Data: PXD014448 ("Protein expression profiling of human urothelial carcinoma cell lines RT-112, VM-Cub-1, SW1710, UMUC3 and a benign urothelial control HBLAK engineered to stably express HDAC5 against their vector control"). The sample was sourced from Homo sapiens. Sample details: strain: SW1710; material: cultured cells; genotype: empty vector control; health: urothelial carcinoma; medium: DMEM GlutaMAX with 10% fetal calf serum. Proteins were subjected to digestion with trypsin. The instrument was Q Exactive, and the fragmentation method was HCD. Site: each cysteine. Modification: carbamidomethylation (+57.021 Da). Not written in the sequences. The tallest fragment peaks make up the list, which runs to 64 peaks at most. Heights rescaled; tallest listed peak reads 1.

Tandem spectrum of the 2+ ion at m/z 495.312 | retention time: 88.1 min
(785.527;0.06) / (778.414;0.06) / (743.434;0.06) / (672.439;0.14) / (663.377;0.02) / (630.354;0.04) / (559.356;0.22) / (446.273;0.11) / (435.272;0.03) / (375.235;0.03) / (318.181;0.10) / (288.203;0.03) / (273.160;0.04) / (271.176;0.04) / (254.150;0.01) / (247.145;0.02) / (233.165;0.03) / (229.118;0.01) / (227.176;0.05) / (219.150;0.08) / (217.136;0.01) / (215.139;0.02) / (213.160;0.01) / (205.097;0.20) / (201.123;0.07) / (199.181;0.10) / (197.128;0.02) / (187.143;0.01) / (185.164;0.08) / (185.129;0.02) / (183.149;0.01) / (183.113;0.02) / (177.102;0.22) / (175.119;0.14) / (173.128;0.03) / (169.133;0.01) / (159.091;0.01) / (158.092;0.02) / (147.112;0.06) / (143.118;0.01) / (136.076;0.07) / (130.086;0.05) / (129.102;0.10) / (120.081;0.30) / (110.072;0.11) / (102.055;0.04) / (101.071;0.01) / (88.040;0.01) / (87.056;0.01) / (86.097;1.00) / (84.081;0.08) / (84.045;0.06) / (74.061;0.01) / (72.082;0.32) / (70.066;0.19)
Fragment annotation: 175.119 (y1 +R), 288.203 (y2 +L), 375.235 (y3 +S), 446.273 (y4 +A), 559.356 (y5 +L), 672.439 (y6 +L), 785.527 (y7 +L), 205.097 (b2 +GF), 318.181 (b3 +L), 158.092 (y1-NH3), 271.176 (y2-NH3), 177.102 (a2), 173.128 (int. SL-CO), 183.113 (int. SL-H2O), 185.129 (int. LA), 199.181 (int. LL-CO), 201.123 (int. SL), 227.176 (int. LL), 86.097 (Imm-L/I), 120.081 (Imm-F)
Assignment: GFLLLASLR (0.99)
Chemical formula: C47H80N12O11; Monoisotopic mass: 988.6070 Da; Intensity explained: 63%; Protein match: Thrombospondin-1 (THBS1, P07996); Position in protein: 87-95; Measured neutral mass: 988.609 Da; Order not shown by the fragments: G1-F2